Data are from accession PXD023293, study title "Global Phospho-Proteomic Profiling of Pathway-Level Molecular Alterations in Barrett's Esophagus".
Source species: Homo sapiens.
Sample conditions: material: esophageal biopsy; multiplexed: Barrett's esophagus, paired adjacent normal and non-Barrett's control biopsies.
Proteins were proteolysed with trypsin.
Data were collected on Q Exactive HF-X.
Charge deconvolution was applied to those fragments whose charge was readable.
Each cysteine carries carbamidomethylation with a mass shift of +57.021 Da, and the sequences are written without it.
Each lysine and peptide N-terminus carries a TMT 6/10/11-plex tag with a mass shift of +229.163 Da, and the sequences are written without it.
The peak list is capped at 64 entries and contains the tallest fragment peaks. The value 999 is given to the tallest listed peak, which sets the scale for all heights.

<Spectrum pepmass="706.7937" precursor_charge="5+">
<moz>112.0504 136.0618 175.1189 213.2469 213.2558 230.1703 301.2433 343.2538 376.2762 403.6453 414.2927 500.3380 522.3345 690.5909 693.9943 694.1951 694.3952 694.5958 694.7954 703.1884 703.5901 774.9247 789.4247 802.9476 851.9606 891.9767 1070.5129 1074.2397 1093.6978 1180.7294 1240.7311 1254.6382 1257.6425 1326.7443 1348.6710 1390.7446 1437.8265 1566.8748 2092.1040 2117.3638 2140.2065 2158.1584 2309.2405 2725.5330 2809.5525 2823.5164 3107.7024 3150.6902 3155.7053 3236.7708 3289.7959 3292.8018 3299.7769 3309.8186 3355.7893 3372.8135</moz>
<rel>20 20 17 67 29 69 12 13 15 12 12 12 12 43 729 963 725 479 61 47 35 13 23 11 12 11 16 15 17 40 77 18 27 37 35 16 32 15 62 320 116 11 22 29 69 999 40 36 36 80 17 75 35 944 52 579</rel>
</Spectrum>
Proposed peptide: QAVEM[Oxidation]KNDKSEEEQSSSSVKK
ID confidence: strong, 90%
Formula: C135[13C]20H262N33[15N]5O51S
Error: +0.0 ppm
Cleavages seen: 7 of 20
Species: Homo sapiens
Residues whose order the peaks leave open: Q1-D8, S10-E11, E13-Q14, S16-K20
Fragment matches: y1 376.2762; y6 1093.6978; y7 1180.7294; y9 1437.8265; y10 1566.8748; y12(2+) 891.9767; y13 2140.2065; b8 1390.7446; y20-17 3155.7053; b8-64 1326.7443; b13-64 2158.1584; a3 500.3380; prec-64(5+) 693.9943; prec-18(5+) 703.1884; tag ion 230.1703; prec-64(5+) M+1 694.1951; prec-64(5+) M+2 694.3952; prec-64(5+) M+3 694.5958